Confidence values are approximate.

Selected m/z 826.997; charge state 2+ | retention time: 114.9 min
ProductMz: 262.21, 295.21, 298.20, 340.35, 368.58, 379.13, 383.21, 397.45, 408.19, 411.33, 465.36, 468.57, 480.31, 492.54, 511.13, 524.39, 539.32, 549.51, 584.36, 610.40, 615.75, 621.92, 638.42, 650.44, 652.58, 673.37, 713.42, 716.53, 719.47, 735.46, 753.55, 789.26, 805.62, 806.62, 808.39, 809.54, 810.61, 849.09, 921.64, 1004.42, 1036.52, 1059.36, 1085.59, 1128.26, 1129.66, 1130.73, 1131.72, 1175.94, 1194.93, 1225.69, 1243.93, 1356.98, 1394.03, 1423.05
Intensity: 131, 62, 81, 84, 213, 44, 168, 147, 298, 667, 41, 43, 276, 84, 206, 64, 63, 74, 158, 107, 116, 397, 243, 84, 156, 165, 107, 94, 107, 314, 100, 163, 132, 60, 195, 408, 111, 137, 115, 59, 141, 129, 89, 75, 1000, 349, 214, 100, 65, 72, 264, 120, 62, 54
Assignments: 298.20 is b3 | 379.13 is y3 | 411.33 is b4 | 524.39 is b5 | 549.51 is y5 | 621.92 is y12 2+ | 716.53 is b7-H2O | 805.62 is y8 | 806.62 is y8 isotope | 1129.66 is y11 | 1130.73 is y11 isotope | 1175.94 is b12 | 1225.69 is y12-NH3 | 1394.03 is a14
Best match: IALLLPLNGQAAVFGR - near certain
Modified residues: none
Molecular formula: C77H129N21O19
Calculated monoisotopic mass: 1651.9774 Da
Observed mass: 1651.979 Da
Stretches of unproven order: I1-L3, P6-N8, G9-A11, F14-R16

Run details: The digest was prepared with trypsin. Fragmentation method: CID. Fragment m/z values are accurate only to about 0.5.